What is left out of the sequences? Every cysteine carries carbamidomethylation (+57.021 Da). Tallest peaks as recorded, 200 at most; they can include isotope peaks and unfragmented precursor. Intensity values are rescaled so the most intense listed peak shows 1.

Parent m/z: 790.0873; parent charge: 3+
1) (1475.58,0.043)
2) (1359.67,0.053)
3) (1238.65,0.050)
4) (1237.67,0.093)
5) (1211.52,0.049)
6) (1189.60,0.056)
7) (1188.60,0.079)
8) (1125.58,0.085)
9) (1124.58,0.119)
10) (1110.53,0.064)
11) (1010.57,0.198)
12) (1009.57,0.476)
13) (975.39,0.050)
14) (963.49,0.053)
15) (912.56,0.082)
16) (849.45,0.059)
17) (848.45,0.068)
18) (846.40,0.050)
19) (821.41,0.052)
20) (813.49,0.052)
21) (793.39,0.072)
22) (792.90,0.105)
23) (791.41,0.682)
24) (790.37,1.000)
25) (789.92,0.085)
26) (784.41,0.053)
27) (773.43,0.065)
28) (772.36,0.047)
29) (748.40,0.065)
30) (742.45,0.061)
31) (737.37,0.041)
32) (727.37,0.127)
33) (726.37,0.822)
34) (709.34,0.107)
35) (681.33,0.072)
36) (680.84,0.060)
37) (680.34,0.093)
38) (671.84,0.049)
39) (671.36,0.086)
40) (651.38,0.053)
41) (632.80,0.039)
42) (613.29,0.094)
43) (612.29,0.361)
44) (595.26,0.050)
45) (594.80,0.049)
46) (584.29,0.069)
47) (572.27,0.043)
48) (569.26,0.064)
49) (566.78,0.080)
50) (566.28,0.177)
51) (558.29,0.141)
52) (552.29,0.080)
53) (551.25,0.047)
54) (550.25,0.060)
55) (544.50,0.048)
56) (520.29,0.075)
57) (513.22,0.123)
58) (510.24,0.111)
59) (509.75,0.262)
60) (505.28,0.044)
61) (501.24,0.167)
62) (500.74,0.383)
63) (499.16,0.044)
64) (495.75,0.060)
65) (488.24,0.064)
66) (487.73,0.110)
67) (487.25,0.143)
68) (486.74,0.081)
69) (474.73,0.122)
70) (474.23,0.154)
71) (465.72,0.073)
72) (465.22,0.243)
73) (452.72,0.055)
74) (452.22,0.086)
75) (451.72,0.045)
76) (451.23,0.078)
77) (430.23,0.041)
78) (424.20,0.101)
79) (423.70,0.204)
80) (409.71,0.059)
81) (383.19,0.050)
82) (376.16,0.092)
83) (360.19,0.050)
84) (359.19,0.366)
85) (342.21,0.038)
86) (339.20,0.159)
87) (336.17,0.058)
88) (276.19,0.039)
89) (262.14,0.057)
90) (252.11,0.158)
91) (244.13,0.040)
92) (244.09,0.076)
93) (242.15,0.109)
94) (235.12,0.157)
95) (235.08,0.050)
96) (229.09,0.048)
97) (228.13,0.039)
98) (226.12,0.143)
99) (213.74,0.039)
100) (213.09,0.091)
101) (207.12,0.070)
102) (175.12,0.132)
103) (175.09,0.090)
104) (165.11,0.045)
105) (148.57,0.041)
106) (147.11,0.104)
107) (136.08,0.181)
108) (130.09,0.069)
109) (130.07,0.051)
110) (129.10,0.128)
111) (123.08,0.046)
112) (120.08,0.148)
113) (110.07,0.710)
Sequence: HNNFVPHTAILDPQLLAGAPDK - confident
Mods: none | Elemental formula: C107H166N30O31 | Calculated mass: 2367.2335 Da | Bonds covered: 17 of 21 | Observed mass: 2367.240 Da | Stretches of unproven order: H1-N2, N3-F4, P13-Q14
Matched peaks:
ion	m/z
immonium H	110.07
y10	1009.57
b9-18^2	500.74
y3	359.19
b5	612.29
b9^2	509.75
b8-18^2	465.22
b7^2	423.70
y10 M+1	1010.57
b10^2	566.28
b9-18^2 M+1	501.24
internal PQL	339.20
b2	252.11
y5-18^2	235.12
b8^2	474.23
immonium F	120.08
internal PQ	226.12
y5	487.25
y6	558.29
y1-18	129.10
b4	513.22
b8^2 M+1	474.73
y11	1124.58
b9^2 M+1	510.24
internal QL	242.15
b6	709.34
b14^2	792.90
y1	147.11
b7^2 M+1	424.20
b5 M+1	613.29
b12^2	680.34
y12	1237.67
internal NNF	376.16
internal DP	213.09
y11 M+1	1125.58
b10^2 M+1	566.78
internal PHTAI	520.29
y1-17	130.09
a5	584.29
b12^2 M+1	680.84
internal PHT	336.17
y2	262.14
parent-17^3	784.41
b12	1359.67
b5-17	595.26
b7	846.40
y3 M+1	360.19
b2-17	235.08
b12-17^2	671.84
internal NN	229.09
y10^2	505.28
y4	430.23
y5^2	244.13

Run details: Proteolytic enzyme: trypsin. Which instrument and fragmentation? Q Exactive and HCD.